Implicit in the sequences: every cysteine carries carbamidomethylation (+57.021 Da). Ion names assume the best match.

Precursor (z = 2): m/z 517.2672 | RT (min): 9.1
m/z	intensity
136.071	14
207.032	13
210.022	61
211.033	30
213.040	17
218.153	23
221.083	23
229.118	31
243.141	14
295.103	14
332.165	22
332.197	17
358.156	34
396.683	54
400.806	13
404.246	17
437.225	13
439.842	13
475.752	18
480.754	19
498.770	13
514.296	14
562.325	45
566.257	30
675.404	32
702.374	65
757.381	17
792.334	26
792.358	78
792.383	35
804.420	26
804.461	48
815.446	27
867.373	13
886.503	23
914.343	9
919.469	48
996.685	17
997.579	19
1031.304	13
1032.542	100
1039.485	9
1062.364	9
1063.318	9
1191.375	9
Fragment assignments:
- y2 +AK, 218.153
- y3 +N, 332.197
- y6 +EQI, 702.374
- y7 +I, 815.446
- y8 +A, 886.503
- b3 +M[+15.9949]AI, 332.165
Call: M[+15.9949]AIEQINAK
Estimated confidence: fairly high
Mods: oxidation on M1
Molecular formula: C43H76N12O15S
Calculated mass: 1032.5274 Da
Precursor error: -7.3 ppm
Intensity explained: 15%
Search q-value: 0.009
Neutral mass: 1032.520 Da

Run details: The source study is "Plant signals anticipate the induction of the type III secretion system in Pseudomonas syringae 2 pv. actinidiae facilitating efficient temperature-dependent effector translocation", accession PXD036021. The origin of the sample is Pseudomonas syringae. The digest was prepared with trypsin. Measured on TripleTOF 5600.